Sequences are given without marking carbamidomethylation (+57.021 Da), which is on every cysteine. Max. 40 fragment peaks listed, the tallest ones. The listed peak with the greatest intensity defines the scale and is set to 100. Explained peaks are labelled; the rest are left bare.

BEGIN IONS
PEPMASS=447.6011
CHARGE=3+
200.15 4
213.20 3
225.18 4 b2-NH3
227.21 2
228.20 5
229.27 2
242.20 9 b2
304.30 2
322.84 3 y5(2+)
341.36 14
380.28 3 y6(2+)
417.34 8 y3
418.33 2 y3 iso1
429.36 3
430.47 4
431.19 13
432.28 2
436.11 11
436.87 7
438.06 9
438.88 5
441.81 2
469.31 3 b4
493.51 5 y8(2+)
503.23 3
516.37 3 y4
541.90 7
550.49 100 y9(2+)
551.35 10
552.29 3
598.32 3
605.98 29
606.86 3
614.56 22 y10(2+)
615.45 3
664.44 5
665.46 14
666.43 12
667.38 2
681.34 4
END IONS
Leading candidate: LQNLLDKVIER
Posterior probability: 0.99
Next best: none found
PTMs: none | Formula: C59H105N17O18 | Bond coverage: 8 of 10

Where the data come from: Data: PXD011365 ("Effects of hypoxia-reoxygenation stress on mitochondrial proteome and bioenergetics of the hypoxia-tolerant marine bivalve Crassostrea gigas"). Derived from Magallana gigas. Recorded for this sample: material: gill mitochondria; extract: phosphoprotein-enriched mitochondrial proteins. The proteins were cleaved with trypsin. Fragment masses are of low resolution, good to about 0.5 m/z.